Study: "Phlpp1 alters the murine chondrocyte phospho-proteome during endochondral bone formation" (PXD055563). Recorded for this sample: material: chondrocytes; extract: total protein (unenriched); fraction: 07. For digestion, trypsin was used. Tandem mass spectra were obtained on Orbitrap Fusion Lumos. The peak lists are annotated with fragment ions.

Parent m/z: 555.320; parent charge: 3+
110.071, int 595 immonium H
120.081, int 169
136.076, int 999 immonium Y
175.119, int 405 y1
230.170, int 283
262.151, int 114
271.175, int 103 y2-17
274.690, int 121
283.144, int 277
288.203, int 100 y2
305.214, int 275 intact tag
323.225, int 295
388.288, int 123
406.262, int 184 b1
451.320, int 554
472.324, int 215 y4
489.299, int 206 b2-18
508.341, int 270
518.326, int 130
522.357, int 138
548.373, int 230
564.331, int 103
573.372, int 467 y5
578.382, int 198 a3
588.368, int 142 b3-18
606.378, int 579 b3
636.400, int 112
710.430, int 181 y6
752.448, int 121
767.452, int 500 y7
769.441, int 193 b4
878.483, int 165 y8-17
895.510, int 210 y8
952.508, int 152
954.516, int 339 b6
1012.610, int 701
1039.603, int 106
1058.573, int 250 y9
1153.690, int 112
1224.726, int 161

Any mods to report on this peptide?
Yes, as follows: a TMTpro tag on the N-terminus.

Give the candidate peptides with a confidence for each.
[TMTpro]-TTVYQGHTALLR (99%)